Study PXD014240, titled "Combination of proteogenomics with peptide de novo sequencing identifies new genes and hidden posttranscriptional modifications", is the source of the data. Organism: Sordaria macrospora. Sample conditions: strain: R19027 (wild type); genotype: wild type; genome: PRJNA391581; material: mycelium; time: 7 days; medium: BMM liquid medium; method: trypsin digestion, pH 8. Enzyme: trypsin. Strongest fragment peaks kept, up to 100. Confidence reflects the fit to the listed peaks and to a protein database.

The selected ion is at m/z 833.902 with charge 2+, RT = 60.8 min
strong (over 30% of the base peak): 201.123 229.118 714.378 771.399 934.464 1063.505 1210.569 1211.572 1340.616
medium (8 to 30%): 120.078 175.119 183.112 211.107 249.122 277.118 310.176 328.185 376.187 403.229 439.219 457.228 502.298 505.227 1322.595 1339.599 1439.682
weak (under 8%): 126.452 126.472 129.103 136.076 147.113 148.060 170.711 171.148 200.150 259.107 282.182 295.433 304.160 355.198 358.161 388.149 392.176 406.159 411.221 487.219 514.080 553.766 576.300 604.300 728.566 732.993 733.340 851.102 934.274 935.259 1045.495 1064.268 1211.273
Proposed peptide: EVVEFEYGPDVVER
Estimated confidence: very high
Other candidates: -
Mods: none; Molecular formula: C75H111N17O26; Theoretical neutral mass: 1665.7886 Da; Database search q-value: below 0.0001; Protein: Uncharacterized protein (SMACR_03363, A0A8S8ZPW8); Location: 46-59; Species: Sordaria macrospora; Precursor neutral mass: 1665.789 Da
Annotation:
mz,ion
175.119,y1
304.160,y2
403.229,y3
502.298,y4
714.378,y6
771.399,y7
934.464,y8
1063.505,y9
1210.569,y10
229.118,b2
328.185,b3
457.228,b4
604.300,b5
733.340,b6
1045.495,y9-H2O
1322.595,y11-NH3
211.107,b2-H2O
310.176,b3-H2O
439.219,b4-H2O
201.123,a2
576.300,a5
249.122,internal-EF-CO
259.107,internal-EF-H2O
277.118,internal-EF
376.187,internal-VEF
388.149,internal-EFE-H2O
406.159,internal-EFE
411.221,internal-PDVV
505.227,internal-VEFE
120.078,imm. F
136.076,imm. Y
1211.572,y10 isotope